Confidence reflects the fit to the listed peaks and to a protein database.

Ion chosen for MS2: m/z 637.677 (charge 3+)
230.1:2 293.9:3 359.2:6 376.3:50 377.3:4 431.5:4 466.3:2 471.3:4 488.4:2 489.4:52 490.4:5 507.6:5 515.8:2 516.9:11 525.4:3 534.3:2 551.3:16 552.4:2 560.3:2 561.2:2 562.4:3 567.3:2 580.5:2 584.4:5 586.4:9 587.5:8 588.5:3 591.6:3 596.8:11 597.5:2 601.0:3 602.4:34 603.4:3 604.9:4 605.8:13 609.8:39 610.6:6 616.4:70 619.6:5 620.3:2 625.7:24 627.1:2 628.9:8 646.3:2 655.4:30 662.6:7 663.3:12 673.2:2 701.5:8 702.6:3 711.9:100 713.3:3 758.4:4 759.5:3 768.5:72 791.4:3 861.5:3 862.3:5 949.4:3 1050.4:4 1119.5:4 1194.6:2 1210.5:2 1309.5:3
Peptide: [TMT6plex]-TEDSEASTC[Carbamidomethyl]VIIK[TMT6plex] (prob. 99%)
Cleavages seen: 9 of 12
Species: Homo sapiens
Annotation:
711.9  b_11^2+
768.5  b_12^2+
616.4  y_9-H2O^2+
489.4  y_2
376.3  y_1
602.4  y_3
655.4  b_10^2+
625.7  y_9^2+
605.8  b_9^2+
516.9  b_8-H2O^2+ or y_7-NH3^2+
596.8  b_9-H2O^2+
701.5  y_4
359.2  y_1-NH3
584.4  y_3-H2O
490.4  y_2 13C
862.3  b_6
377.3  y_1 13C
471.3  y_2-H2O
1050.4  b_8
949.4  b_7
603.4  y_3 13C
861.5  y_5
791.4  b_5
702.6  y_4 13C
1309.5  b_10
525.4  y_7^2+
646.3  b_10-H2O^2+
1210.5  b_9

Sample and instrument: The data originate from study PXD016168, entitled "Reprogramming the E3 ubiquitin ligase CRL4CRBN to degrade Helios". Source organism: Homo sapiens. Sample conditions: run type: fraction series; strain: Jurkat; material: cells; health: T-cell acute lymphoblastic leukemia cell line; time: 4 hours; tmt channels: vehicle (DMSO) x3, ALV1 1 µM, ALV2 1 µM; fraction: 1. The sample was digested using trypsin. Fragment spectra were generated by CID and measured on Orbitrap Fusion Lumos. Fragments were measured at unit resolution, so match them within 0.5 m/z.